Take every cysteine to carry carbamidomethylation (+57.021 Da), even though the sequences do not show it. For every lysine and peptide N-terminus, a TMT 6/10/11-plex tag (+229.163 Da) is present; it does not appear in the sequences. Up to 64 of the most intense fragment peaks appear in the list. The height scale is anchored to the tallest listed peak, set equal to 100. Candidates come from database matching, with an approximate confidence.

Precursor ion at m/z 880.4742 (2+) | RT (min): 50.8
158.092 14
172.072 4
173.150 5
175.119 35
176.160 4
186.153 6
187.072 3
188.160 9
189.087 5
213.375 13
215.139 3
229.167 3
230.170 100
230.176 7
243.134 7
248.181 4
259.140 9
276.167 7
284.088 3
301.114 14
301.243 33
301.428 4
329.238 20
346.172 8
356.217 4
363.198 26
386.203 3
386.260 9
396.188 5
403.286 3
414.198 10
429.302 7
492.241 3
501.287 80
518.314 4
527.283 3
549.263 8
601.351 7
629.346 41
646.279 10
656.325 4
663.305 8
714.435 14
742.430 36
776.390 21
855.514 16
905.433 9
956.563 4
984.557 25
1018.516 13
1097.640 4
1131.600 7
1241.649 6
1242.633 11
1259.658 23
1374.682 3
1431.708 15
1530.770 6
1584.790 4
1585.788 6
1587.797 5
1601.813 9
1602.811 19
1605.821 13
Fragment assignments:
230.17: whole tag
501.29: b3
629.35: b4
742.43: b5
175.12: y1
301.24: a1
363.20: y3
984.56: b7
1259.66: y11
776.39: y7
329.24: b1
855.51: b6
1431.71: y13
714.44: a5
158.09: y1-NH3
301.11: GDQ internal
1018.52: y9
1242.63: y11-NH3
414.20: GDQI internal
646.28: y6-NH3
259.14: y2-NH3
386.26: b2
905.43: y8
549.26: y5
346.17: y3-NH3
663.31: y6
276.17: y2
243.13: IE internal
1131.60: y10
601.35: a4
1241.65: y11-H2O
189.09: ST internal
172.07: NG internal
956.56: a7
1097.64: b8
356.22: IIE internal
187.07: GE internal
1374.68: y12
215.14: IE-CO internal
492.24: y4
Peptide: VGDQIIEINGESTR
ID confidence: almost certain, 99%
Not ruled out: -
Formula: C71[13C]4H127N20[15N]O27
Theoretical neutral mass: 1758.9315 Da
Precursor error: +1.3 ppm
Cleavages seen: 13 of 13
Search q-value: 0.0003

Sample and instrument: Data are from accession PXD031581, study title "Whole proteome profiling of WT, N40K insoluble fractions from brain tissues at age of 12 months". Sample species: Mus musculus. Protein cleavage by trypsin. Which instrument and fragmentation? Q Exactive HF and HCD.